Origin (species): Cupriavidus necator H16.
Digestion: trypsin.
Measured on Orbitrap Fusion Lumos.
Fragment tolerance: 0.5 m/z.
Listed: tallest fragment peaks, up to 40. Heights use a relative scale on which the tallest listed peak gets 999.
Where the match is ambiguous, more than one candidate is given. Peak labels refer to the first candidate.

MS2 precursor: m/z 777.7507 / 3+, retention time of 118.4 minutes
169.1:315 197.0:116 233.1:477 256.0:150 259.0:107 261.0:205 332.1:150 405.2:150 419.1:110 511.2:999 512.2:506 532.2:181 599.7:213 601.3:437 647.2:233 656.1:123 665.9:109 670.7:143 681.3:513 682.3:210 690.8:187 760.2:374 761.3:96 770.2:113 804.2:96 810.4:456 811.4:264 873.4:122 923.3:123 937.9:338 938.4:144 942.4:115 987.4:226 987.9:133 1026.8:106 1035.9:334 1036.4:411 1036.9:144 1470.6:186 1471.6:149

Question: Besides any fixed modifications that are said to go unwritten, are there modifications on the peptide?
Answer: No reportable modification.

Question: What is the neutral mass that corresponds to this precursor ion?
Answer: Using (m/z − 1.00728) × 3, the mass is 2330.230 Da.

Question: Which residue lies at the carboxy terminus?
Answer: Lysine, written K.

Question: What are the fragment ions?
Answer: 332.1 is y3 | 419.1 is y4 | 532.2 is y5 | 647.2 is y6 | 760.2 is y7 | 873.4 is y8 | 1470.6 is y13 | 804.2 is y14++ | 937.9 is y17++ | 987.4 is y18++ | 1036.4 is y19++ | 261.0 is b2 | 601.3 is b11++ | 665.9 is b12++ | 1026.8 is y19-H2O++ | 233.1 is a2 | 761.3 is y7 13C | 1471.6 is y13 13C

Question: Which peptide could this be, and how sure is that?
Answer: FLPVGPLHPENEQLIDISGQK (very strong, 99%)

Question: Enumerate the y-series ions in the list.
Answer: y3, y4, y5, y6, y7, y8, y13, y14, y17, y18 and y19.

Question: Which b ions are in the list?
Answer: b2, b11 and b12.

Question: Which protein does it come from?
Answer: Nitrous-oxide reductase (nosZ, Q59105), residues 476 to 496.